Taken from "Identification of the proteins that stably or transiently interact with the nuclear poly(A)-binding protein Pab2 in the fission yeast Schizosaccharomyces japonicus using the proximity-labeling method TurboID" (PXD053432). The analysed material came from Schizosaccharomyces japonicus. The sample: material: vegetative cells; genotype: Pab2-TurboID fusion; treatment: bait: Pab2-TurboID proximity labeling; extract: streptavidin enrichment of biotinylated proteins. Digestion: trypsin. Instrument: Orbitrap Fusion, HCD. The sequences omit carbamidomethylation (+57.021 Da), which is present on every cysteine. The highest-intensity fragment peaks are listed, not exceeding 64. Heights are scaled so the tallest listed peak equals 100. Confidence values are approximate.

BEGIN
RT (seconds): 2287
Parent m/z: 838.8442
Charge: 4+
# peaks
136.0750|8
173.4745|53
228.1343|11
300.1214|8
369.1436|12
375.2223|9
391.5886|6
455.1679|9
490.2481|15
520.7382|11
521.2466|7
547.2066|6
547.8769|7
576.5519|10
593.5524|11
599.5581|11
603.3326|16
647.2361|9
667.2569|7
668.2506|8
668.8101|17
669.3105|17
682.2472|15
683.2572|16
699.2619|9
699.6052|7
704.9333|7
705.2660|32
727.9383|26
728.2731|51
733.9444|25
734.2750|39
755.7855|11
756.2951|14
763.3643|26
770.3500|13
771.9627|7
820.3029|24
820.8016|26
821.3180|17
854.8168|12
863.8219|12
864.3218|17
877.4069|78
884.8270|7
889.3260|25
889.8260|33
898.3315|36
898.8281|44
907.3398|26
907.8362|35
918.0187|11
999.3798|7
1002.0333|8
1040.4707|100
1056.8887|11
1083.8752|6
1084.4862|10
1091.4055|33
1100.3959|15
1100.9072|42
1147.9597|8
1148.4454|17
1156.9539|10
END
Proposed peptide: HQCTHDCSEHAFESSPSDSLYNCIDLDK
Probability correct: 0.99
Mods: only the fixed ones | Molecular formula: C137H202N40O53S3 | Calculated mass: 3351.3503 Da | Error: -0.8 ppm | Share of listed intensity explained: 60% | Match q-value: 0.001 | Protein's organism: Schizosaccharomyces japonicus | Observed mass: 3351.348 Da | Residues the ladder does not order: H1-A11, P16-S17, L26-K28
Fragment matches: 1040.4707 [y8]; 877.4069 [y7]; 898.8281 [b15-17^2]; 734.2750 [b19^3 M+1]; 898.3315 [b15-18^2]; 907.8362 [b15^2 M+1]; 1091.4055 [b19-18^2]; 763.3643 [y6]; 820.8016 [b13^2 M+1]; 907.3398 [b15^2]; 733.9444 [b19^3]; 820.3029 [b13^2]; 669.3105 [y11-18^2]; 864.3218 [b14^2 M+1]; 1148.4454 [b20-17^2]; 603.3326 [y5]; 490.2481 [y4]; 1100.3959 [b19^2]; 682.2472 [b11^2]; 770.3500 [y13^2]; 854.8168 [b14-18^2]; 863.8219 [b14^2]; 755.7855 [b12^2]; 520.7382 [y8^2]; 1056.8887 [b18^2]; 1156.9539 [b20^2]; 647.2361 [b5-17]; 455.1679 [b11^3]; 375.2223 [y3]; 1147.9597 [b20-18^2]; 136.0750 [imm(Y)]; 999.3798 [b17^2]; 704.9333 [b18^3]; 547.2066 [b13^3]